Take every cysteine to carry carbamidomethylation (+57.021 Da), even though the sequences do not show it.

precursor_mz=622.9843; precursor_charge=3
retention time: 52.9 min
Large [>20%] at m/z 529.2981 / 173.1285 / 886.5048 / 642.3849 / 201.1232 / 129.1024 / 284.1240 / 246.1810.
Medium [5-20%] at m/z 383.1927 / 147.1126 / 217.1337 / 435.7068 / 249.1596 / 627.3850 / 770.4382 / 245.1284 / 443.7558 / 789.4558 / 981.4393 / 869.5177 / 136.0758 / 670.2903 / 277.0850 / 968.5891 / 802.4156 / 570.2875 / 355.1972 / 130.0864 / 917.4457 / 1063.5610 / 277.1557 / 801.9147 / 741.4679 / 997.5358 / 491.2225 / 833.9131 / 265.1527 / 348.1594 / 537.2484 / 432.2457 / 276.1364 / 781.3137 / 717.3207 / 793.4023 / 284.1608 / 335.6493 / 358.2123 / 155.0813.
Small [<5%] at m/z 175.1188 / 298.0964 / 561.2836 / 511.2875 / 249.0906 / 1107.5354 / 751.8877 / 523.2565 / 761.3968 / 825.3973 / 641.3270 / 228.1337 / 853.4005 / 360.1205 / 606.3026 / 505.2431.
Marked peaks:
147.1126,y1
246.1810,y2
432.2457,y4
529.2981,y5
265.1527,y5++
642.3849,y6
789.4558,y7
886.5048,y8
443.7558,y8++
833.9131,y14++
201.1232,b2
348.1594,b3
981.4393,b8
491.2225,b8++
129.1024,y1-H2O
130.0864,y1-NH3
511.2875,y5-H2O
997.5358,y9-NH3
751.8877,y13-NH3++
801.9147,y14-CH4SO++
825.3973,y14-NH3++
284.1608,b3-CH4SO
917.4457,b8-CH4SO
173.1285,a2
155.0813,internal PG
217.1337,internal PF-CO
245.1284,internal PF
249.0906,internal TM[+15.9949]
276.1364,internal M[+15.9949]K
277.0850,internal M[+15.9949]E
284.1240,internal PGE
358.2123,internal PFL
383.1927,internal PGEV
505.2431,internal TM[+15.9949]KQ
641.3270,internal PFLPGE
802.4156,y14-CH4SO++ isotope
Interpretation: SLM[+15.9949]ETM[+15.9949]KQPFLPGEVK
Conf.: very high
Also possible: -
Mods: oxidation on M3 and oxidation on M6
Molecular formula: C82H135N19O26S2
Theoretical neutral mass: 1865.9267 Da
Share of listed intensity explained: 75%
Cleavages seen: 9 of 15
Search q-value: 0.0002
Order not fixed by the main ion series: S1-L2, E4-Q8, G13-E14

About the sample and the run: The biological source of the sample is Homo sapiens. Proteins were subjected to digestion with trypsin. Acquired on Q Exactive HF with HCD.